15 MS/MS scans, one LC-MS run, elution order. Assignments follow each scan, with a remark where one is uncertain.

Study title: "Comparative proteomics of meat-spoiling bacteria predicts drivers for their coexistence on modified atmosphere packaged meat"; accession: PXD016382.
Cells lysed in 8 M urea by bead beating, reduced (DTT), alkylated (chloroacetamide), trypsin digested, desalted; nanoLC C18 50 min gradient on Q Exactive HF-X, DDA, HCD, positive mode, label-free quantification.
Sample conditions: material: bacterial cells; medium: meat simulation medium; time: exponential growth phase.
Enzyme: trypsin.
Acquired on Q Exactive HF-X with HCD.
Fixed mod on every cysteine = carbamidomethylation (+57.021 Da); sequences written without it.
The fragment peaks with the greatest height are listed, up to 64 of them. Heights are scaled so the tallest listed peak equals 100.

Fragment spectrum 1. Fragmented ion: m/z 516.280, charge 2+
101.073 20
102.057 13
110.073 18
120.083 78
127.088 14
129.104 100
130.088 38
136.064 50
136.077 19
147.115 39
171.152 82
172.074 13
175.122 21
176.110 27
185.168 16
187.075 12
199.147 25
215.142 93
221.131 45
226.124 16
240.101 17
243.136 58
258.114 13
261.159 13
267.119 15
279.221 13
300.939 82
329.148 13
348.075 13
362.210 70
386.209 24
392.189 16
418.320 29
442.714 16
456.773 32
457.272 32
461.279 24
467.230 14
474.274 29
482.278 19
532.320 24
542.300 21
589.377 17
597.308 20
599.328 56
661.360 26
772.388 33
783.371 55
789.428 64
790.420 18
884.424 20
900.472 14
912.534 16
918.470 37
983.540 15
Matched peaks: {"129.104": "y1-H2O", "215.142": "a2", "362.210": "y3", "789.428": "y7", "243.136": "b2", "147.115": "y1", "130.088": "y1-NH3", "918.470": "y8", "772.388": "y7-NH3", "661.360": "y6", "386.209": "y7-H2O++", "532.320": "y5", "461.279": "y4", "101.073": "imm(Q)", "102.057": "imm(E)", "261.159": "y2", "329.148": "int. QEA"}
Ranking:
- IEQEAVTNK [very strong]
PTMs: none | Order not shown by the fragments: none

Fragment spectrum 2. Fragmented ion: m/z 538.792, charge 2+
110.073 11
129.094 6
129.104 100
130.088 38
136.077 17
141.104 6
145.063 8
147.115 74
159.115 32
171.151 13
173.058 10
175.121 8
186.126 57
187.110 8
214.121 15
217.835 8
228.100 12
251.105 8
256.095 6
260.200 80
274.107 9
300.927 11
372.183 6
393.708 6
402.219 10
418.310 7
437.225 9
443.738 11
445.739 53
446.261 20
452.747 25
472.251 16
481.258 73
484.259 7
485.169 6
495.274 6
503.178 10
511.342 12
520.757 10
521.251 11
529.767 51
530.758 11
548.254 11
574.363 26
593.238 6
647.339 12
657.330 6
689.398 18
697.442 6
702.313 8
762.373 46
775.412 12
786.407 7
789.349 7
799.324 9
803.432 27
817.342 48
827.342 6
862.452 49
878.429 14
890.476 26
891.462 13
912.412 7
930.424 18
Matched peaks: {"445.739": "y7++", "762.373": "y6", "159.115": "a2", "890.476": "y7", "647.339": "y5", "437.225": "y7-NH3++", "175.121": "y1", "187.110": "b2", "495.274": "y8++"}
Ranking:
- SVKDEETIR [strong]
PTMs: none | Order not shown by the fragments: E5-I8

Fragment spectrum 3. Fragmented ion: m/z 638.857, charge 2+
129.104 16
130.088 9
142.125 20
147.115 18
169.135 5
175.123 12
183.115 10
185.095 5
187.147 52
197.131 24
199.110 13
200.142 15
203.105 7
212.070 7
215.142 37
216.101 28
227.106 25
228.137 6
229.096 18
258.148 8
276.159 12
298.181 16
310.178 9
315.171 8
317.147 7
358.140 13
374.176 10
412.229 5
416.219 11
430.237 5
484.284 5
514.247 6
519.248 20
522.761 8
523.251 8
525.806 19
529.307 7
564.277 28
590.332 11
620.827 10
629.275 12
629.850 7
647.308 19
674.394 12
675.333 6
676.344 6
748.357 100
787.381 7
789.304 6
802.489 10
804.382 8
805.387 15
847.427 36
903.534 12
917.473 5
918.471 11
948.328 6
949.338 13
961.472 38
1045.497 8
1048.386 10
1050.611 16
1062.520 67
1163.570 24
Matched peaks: {"227.106": "b2", "525.806": "y8++", "1050.611": "y8", "199.110": "a2", "903.534": "y7", "674.394": "y5", "175.123": "y1", "590.332": "y9++", "374.176": "b3", "802.489": "y6", "629.850": "precursor-H2O++"}
Ranking:
- PEFTKEEIKR [strong]
PTMs: none | Order not shown by the fragments: E6-K9
Looks chimeric with: ITTNVTQNEEK (2+), giving y1 147.115, b2 215.142, y2 276.159, b4 430.237, y4 519.248, b5 529.307, y5 647.308, y6 748.357, y7 847.427, y8 961.472, y9 1062.520, y10 1163.570

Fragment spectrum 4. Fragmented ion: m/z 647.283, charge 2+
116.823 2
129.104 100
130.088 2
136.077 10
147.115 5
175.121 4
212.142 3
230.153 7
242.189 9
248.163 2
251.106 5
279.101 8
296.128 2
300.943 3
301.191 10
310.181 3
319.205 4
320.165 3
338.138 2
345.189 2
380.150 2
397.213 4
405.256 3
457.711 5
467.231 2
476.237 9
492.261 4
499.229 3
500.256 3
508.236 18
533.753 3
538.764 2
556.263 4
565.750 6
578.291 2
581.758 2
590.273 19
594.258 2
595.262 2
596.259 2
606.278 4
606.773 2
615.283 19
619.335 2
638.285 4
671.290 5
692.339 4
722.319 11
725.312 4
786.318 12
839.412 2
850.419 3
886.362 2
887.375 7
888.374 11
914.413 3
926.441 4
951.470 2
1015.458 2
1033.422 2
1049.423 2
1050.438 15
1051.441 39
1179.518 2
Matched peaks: {"615.283": "precursor-CH4SO++", "786.318": "y6", "722.319": "y6-CH4SO", "136.077": "imm(Y)", "279.101": "b2", "565.750": "y9++", "457.711": "y7++", "671.290": "y5", "251.106": "a2", "556.263": "y4", "175.121": "y1", "492.261": "y4-CH4SO", "533.753": "y9-CH4SO++", "914.413": "y7", "850.419": "y7-CH4SO", "499.229": "y8-H2O++", "1015.458": "y8", "951.470": "y8-CH4SO", "380.150": "b3"}
Ranking:
- YDTKDDFSM(ox)R [very strong]
PTMs: oxidation on M9 | Order not shown by the fragments: F7-M9

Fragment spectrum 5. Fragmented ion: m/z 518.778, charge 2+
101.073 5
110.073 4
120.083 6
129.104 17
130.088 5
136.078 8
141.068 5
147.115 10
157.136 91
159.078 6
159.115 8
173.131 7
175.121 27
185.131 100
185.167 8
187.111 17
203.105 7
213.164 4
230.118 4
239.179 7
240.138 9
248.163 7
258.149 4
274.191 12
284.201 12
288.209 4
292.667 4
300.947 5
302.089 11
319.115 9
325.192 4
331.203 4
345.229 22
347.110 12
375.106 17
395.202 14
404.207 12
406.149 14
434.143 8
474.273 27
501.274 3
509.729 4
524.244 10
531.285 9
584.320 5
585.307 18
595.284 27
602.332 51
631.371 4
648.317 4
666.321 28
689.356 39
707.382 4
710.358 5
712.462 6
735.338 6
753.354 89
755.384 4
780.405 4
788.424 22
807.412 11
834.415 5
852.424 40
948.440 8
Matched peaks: {"185.131": "b2", "157.136": "a2", "753.354": "y7", "852.424": "y8", "689.356": "y7-CH4SO", "666.321": "y6", "595.284": "y5", "788.424": "y8-CH4SO", "129.104": "y1-H2O", "187.111": "int. VS", "395.202": "y3", "284.201": "b3", "524.244": "y4", "147.115": "y1", "531.285": "y5-CH4SO", "240.138": "int. VSA-H2O", "159.115": "int. VS-CO", "185.167": "int. LV-CO", "248.163": "y2", "735.338": "y7-H2O", "159.078": "int. SA", "130.088": "y1-NH3", "834.415": "y8-H2O", "141.068": "int. SA-H2O", "213.164": "int. LV", "331.203": "y3-CH4SO", "258.149": "int. VSA", "230.118": "int. SAA", "648.317": "y6-H2O"}
Ranking:
- ALVSAAEM(ox)TK [very strong]
PTMs: oxidation on M8 | Order not shown by the fragments: A1-L2

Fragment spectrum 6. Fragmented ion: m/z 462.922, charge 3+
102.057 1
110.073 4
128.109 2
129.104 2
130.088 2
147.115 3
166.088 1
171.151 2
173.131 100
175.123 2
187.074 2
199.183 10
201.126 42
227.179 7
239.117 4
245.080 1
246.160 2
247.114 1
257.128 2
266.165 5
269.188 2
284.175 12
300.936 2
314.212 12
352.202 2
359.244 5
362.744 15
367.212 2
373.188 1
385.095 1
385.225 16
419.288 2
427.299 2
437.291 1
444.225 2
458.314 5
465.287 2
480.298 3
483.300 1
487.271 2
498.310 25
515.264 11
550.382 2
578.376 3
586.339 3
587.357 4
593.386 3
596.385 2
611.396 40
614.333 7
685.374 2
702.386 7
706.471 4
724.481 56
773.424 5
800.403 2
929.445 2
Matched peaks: {"515.264": "b5", "614.333": "b6", "702.386": "y6", "773.424": "y7", "458.314": "y4", "359.244": "y3", "587.357": "y5", "586.339": "a6", "444.225": "b4", "175.123": "y1", "487.271": "a5", "246.160": "y2", "800.403": "b8", "929.445": "b9", "685.374": "b7", "102.057": "imm(E)", "373.188": "b3"}
Ranking:
- RSEAAVADEVLAR [strong]
PTMs: none | Order not shown by the fragments: R1-E3
Looks chimeric with: SIILITHK (2+), giving y1 147.115, b2 201.126, y2 284.175, b3 314.212, y3 385.225, b4 427.299, y4 498.310, y5 611.396, y6 724.481

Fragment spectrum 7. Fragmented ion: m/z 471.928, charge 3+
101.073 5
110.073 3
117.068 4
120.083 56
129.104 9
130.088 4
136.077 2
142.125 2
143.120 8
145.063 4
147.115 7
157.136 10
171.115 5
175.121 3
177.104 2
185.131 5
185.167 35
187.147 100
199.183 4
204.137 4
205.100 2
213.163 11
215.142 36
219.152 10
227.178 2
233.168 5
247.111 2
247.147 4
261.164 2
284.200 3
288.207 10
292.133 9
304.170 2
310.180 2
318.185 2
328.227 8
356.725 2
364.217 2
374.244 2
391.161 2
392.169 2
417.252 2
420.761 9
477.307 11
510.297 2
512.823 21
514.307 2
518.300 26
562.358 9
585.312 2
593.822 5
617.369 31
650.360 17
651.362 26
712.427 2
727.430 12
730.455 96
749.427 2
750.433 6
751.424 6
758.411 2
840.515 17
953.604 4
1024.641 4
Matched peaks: {"120.083": "imm(F)", "650.360": "y12++", "147.115": "y1", "593.822": "y11++", "130.088": "y1-NH3", "110.073": "imm(H)", "585.312": "y11-NH3++"}
Ranking:
- GGIGLNHIAFGTEK [weak]

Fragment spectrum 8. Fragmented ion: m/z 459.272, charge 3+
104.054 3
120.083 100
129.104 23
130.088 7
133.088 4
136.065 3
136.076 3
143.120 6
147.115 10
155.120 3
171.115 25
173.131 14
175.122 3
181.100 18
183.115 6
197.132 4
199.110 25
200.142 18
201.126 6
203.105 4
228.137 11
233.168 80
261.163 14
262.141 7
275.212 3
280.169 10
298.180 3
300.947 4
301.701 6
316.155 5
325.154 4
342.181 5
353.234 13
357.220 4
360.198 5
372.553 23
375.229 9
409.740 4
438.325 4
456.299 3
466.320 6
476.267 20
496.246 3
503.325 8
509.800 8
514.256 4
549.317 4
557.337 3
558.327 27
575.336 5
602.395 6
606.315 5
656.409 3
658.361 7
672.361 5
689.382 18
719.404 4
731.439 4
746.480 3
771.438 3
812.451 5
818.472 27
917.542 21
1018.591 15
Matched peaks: {"120.083": "imm(F)", "233.168": "a2", "818.472": "y7", "171.115": "int. PT-CO", "199.110": "int. PT", "372.553": "y10+++", "129.104": "y1-H2O", "917.542": "y8", "181.100": "int. PT-H2O", "1018.591": "y9", "261.163": "b2", "173.131": "int. TV-CO", "147.115": "y1", "280.169": "int. PTV-H2O", "375.229": "y3", "503.325": "y4", "509.800": "y9++", "130.088": "y1-NH3", "262.141": "y2", "301.701": "y5++", "201.126": "int. TV", "602.395": "y5", "183.115": "int. TV-H2O", "316.155": "int. VSE", "731.439": "y6", "549.317": "b10-NH3++", "357.220": "y3-H2O", "409.740": "y7++", "514.256": "int. PTVSE", "298.180": "int. PTV"}
Ranking:
- FLPTVSEVKLDK [very strong]
PTMs: none | Order not shown by the fragments: F1-L2
Looks chimeric with: RPVITEATMLITDDKK (4+), giving y2 275.212, b3 353.234, b4 466.320, y5 606.315, y6 719.404

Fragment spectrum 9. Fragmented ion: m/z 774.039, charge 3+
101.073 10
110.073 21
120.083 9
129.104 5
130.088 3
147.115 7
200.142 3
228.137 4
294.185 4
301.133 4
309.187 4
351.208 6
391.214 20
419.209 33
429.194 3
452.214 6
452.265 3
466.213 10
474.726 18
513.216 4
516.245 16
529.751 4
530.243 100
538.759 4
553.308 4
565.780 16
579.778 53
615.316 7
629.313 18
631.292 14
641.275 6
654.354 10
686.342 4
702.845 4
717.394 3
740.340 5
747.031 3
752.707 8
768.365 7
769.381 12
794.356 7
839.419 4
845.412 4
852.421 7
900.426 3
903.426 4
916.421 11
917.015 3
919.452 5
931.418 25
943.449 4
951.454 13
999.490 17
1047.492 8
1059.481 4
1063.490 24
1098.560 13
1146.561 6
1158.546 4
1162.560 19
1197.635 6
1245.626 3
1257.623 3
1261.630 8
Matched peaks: {"530.243": "b9++", "579.778": "b10++", "419.209": "b4", "931.418": "b8", "1063.490": "y9", "110.073": "imm(H)", "391.214": "a4", "1162.560": "y10", "629.313": "b11++", "999.490": "y9-CH4SO", "631.292": "b6", "951.454": "y16++", "1098.560": "y10-CH4SO", "769.381": "y7", "916.421": "y8", "101.073": "imm(Q)", "466.213": "b8++", "654.354": "y6", "120.083": "imm(F)", "1261.630": "y11", "752.707": "precursor-CH4SO+++", "852.421": "y8-CH4SO", "794.356": "b7", "147.115": "y1", "768.365": "precursor-NH3+++", "641.275": "int. PDYHQ", "351.208": "y3", "1197.635": "y11-CH4SO", "919.452": "y16-CH4SO++", "129.104": "y1-H2O", "1059.481": "b9", "903.426": "a8", "702.845": "b12++", "845.412": "y14++", "301.133": "int. YH", "228.137": "int. QV", "553.308": "y5", "1158.546": "b10", "513.216": "int. HPDY", "686.342": "y12-H2O++", "294.185": "y2", "200.142": "int. QV-CO", "1257.623": "b11", "130.088": "y1-NH3", "429.194": "int. YHQ"}
Ranking:
- (pyro)-QGIHPDYHQVVFM(ox)DTTTGFK [very strong]
PTMs: cyclisation to pyroglutamate on the N-terminus and oxidation on M13 | Order not shown by the fragments: Q1-H4, P5-D6

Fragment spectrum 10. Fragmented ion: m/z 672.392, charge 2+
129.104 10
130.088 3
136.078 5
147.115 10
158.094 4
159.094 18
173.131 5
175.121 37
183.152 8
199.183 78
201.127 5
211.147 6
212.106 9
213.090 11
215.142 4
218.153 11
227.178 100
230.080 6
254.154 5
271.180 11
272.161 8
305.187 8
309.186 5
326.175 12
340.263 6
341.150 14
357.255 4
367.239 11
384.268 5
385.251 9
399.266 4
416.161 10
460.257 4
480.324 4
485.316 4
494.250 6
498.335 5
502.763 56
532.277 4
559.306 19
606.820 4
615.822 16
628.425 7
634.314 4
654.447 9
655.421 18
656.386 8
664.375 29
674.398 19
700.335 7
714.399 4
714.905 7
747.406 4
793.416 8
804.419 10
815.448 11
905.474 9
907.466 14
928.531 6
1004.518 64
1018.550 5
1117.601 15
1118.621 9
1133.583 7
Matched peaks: {"227.178": "b2", "199.183": "a2", "1004.518": "y9", "502.763": "y9++", "664.375": "y6", "559.306": "y10++", "1117.601": "y10", "341.150": "int. PNE", "907.466": "y8", "218.153": "y2", "147.115": "y1", "129.104": "y1-H2O", "212.106": "int. PN", "305.187": "y3", "183.152": "int. LP-CO", "793.416": "y7", "700.335": "int. PNEPYV", "494.250": "y9-NH3++", "211.147": "int. LP", "340.263": "b3", "136.078": "imm(Y)", "201.127": "y2-NH3", "130.088": "y1-NH3"}
Ranking:
- LILPNEPYVSAK [very strong]
PTMs: none | Order not shown by the fragments: P7-V9

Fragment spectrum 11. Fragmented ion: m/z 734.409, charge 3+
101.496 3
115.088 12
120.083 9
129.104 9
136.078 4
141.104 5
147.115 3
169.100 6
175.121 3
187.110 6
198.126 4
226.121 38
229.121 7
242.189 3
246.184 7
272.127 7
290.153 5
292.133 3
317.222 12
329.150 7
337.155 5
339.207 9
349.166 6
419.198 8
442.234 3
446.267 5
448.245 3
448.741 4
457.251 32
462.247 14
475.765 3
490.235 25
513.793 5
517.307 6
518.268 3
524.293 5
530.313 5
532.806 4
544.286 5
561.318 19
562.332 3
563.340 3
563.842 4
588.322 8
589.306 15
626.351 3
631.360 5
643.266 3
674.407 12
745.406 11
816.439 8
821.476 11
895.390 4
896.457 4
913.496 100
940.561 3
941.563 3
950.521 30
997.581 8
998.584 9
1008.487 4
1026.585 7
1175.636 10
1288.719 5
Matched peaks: {"913.496": "y9", "226.121": "int. PQ", "457.251": "y9++", "950.521": "b8", "561.318": "b5", "462.247": "b4", "674.407": "b6", "745.406": "y7", "821.476": "b7", "1175.636": "b10", "120.083": "imm(F)", "339.207": "int. PQI", "816.439": "y8", "588.322": "b10++", "1026.585": "y10", "349.166": "b3", "169.100": "int. PA", "141.104": "int. PA-CO", "631.360": "y6", "530.313": "y5", "513.793": "y10++", "1288.719": "b11", "524.293": "b9++", "198.126": "int. PQ-CO", "448.741": "y9-NH3++", "475.765": "b8++", "448.245": "y9-H2O++", "626.351": "y12++", "175.121": "y1"}
Ranking:
- PNHIVLFEPQIPANTGNIAR [very strong]
PTMs: none | Order not shown by the fragments: P1-H3, G16-A19

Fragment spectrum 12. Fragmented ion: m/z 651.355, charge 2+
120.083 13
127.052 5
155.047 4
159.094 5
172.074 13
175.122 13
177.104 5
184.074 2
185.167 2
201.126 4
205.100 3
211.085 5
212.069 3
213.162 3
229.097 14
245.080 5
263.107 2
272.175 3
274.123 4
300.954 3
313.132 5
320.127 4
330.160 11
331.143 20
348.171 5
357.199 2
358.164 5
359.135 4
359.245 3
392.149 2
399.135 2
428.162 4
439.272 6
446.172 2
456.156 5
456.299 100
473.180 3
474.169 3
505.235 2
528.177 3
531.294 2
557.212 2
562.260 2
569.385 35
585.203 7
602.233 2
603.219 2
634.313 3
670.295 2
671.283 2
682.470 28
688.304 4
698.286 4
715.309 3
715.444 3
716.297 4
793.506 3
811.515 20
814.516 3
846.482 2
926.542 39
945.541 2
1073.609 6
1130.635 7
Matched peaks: {"456.299": "y4", "926.542": "y8", "569.385": "y5", "682.470": "y6", "811.515": "y7", "229.097": "b3", "120.083": "imm(F)", "172.074": "b2", "175.122": "y1", "1130.635": "y10", "1073.609": "y9", "439.272": "y4-NH3", "177.104": "int. GF-CO", "211.085": "b3-H2O", "358.164": "int. DEL", "245.080": "int. DE", "716.297": "b7-NH3", "155.047": "b2-NH3", "320.127": "int. GFD", "474.169": "b5-NH3", "473.180": "b5-H2O", "359.245": "y3", "205.100": "int. GF", "793.506": "y7-H2O", "715.309": "b7-H2O", "212.069": "b3-NH3", "263.107": "int. FD", "602.233": "b6-H2O", "392.149": "int. FDE", "505.235": "int. FDEL"}
Ranking:
- GNGFDELIPALR [very strong]
PTMs: none | Order not shown by the fragments: G1-N2, A10-L11

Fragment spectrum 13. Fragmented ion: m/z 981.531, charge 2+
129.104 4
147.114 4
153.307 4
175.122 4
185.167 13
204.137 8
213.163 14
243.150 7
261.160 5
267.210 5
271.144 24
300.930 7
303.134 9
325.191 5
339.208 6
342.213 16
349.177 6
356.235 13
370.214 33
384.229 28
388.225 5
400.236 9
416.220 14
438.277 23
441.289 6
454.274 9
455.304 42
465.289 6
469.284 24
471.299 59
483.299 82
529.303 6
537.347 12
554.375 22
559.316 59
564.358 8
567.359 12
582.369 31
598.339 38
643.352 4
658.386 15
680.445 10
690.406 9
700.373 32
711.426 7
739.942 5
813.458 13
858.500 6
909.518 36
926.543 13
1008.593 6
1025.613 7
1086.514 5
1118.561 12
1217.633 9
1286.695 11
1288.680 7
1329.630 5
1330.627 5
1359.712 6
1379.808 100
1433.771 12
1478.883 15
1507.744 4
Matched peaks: {"559.316": "y5", "658.386": "y6", "416.220": "b4", "1433.771": "y13", "1286.695": "y12", "303.134": "b3", "858.500": "y8", "529.303": "b5", "349.177": "y3", "388.225": "a4", "129.104": "y1-H2O", "147.114": "y1"}
Ranking:
- TSNLLFGEELTVVPIDSK [strong]
PTMs: none | Order not shown by the fragments: T1-N3, G7-L10, T11-V12, P14-I15, D16-S17
Looks chimeric with: VLGGGVVPGSLVLIGGDPGIGK (2+), giving y2 204.137, b2 213.163, b5 384.229, y5 471.299, b6 483.299, b7 582.369, y7 643.352, y8 700.373, y9 813.458, y10 926.543, y11 1025.613, y15 1379.808, y16 1478.883

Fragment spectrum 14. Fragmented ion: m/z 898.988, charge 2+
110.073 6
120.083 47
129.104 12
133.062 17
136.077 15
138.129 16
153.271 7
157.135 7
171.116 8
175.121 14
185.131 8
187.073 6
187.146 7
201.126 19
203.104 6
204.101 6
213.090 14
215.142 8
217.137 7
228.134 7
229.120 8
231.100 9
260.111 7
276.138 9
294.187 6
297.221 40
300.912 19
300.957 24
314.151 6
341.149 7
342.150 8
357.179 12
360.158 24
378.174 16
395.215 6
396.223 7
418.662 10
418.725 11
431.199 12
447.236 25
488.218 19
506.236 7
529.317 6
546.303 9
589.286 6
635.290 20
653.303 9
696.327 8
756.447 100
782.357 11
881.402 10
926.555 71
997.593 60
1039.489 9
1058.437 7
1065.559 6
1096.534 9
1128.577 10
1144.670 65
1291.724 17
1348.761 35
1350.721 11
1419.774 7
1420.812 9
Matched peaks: {"756.447": "y7", "926.555": "y9", "1144.670": "y11", "997.593": "y10", "120.083": "imm(F)", "1348.761": "y13", "447.236": "y4", "360.158": "b3-H2O", "635.290": "b6-H2O", "488.218": "b5-H2O", "1291.724": "y12", "378.174": "b3", "213.090": "b2-H2O", "175.121": "y1", "431.199": "b4-H2O", "782.357": "b7-H2O", "1350.721": "b13", "231.100": "b2", "546.303": "y5", "276.138": "int. FAG", "653.303": "b6", "171.116": "int. GL", "1419.774": "y14", "506.236": "b5", "203.104": "a2"}
Ranking:
- ETFAGFFAGLPLVSANR [strong]
PTMs: none | Order not shown by the fragments: E1-T2, G9-L10, P11-L12, S14-N16

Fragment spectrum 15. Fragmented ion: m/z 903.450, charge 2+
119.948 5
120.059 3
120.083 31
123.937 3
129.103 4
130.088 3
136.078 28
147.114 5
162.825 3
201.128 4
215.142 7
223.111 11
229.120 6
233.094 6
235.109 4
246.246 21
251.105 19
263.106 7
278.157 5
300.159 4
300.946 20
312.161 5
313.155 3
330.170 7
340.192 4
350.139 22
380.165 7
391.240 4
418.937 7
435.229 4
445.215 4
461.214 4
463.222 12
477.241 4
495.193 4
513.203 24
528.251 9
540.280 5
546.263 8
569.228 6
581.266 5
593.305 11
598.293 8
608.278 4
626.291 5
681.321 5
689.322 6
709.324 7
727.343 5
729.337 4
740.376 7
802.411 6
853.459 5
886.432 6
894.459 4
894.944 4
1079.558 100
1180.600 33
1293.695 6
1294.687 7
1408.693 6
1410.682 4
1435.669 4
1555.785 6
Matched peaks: {"1079.558": "y9", "1180.600": "y10", "120.083": "imm(F)", "136.078": "imm(Y)", "513.203": "b4", "350.139": "int. SFD", "251.105": "b2", "463.222": "int. SFDL", "223.111": "a2", "593.305": "y5", "598.293": "a5", "330.170": "int. DLT", "709.324": "b6-H2O", "263.106": "int. FD", "740.376": "y6", "215.142": "int. LT", "380.165": "b3-H2O", "229.120": "int. DL", "1293.695": "y11", "1408.693": "y12", "689.322": "int. PELFSD", "233.094": "b2-H2O", "1555.785": "y13", "853.459": "y7", "626.291": "b5", "312.161": "int. DLT-H2O", "540.280": "y9++", "727.343": "b6", "147.114": "y1", "278.157": "y2", "477.241": "int. FDLT", "340.192": "int. PEL", "894.944": "precursor-NH3++", "495.193": "b4-H2O", "391.240": "y3", "608.278": "b5-H2O", "201.128": "int. DL-CO", "129.103": "y1-H2O", "894.459": "precursor-H2O++", "235.109": "int. SF", "130.088": "y1-NH3"}
Ranking:
- YSFDLTPELFSDLMK [very strong]
PTMs: none | Order not shown by the fragments: Y1-S2, P7-E8, S11-D12